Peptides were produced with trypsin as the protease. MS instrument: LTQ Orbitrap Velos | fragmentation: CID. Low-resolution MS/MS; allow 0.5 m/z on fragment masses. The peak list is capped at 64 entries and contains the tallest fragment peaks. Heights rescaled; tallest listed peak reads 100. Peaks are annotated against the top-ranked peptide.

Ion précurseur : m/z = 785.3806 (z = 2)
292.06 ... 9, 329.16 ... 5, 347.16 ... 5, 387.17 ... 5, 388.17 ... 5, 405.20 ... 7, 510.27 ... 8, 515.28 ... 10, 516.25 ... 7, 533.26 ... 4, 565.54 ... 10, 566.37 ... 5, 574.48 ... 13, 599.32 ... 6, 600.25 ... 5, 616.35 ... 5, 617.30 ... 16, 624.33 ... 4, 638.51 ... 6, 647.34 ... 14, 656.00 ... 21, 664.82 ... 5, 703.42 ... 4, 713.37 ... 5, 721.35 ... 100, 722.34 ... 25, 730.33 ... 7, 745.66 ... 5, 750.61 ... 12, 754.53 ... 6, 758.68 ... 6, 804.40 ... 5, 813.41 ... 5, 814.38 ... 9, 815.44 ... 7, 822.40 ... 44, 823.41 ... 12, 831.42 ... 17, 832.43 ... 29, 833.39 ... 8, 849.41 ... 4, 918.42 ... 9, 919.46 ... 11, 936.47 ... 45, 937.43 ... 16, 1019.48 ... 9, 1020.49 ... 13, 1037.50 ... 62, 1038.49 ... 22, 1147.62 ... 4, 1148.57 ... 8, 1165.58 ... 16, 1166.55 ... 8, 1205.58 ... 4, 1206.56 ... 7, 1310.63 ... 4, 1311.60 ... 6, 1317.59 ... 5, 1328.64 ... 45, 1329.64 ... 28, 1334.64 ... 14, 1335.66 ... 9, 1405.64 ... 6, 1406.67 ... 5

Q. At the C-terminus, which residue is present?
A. The residue is lysine (K).

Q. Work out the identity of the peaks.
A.
y6	721.35
y9	1037.50
y11	1328.64
y8	936.47
y7	822.40
b7-NH3	832.43
y11 13C	1329.64
y6 13C	722.34
y9 13C	1038.49
y11-H2O(2+)	656.00
b7-H2O	831.42
y10	1165.58
y8 13C	937.43
b5-NH3	617.30
b11-H2O	1334.64
y9-NH3	1020.49
y10-H2O(2+)	574.48
y7 13C	823.41
y8-NH3	919.46
b4-H2O	515.28
b11-H2O 13C	1335.66
y8-H2O	918.42
y9-H2O	1019.48
b7-NH3 13C	833.39
y10 13C	1166.55
y10-NH3	1148.57
y4	510.27
b6-H2O	730.33
b3	405.20
b10-NH3	1206.56
b12-H2O	1405.64
y11-NH3	1311.60
b3-H2O	387.17
y11(2+)	664.82
y3	347.16
b5-H2O	616.35
y3-H2O	329.16
y7-H2O	804.40
y11-H2O	1310.63
b10-H2O	1205.58
b7	849.41
y5	624.33
y10-H2O	1147.62
y6-H2O	703.42
b4	533.26

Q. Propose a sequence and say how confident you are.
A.
* QIYQTNTPNYEAK (prob. 99%)

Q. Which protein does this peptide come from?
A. Isoleucine--tRNA ligase (ileS, Q602B7, Mesomycoplasma hyopneumoniae), residues 150 to 162.

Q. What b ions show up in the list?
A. b3, b4 and b7.

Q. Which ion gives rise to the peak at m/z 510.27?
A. The m/z 510.27 peak is y4, meaning the last 4 residues (YEAK), charge 1+.

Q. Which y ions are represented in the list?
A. y3, y4, y5, y6, y7, y8, y9, y10 and y11.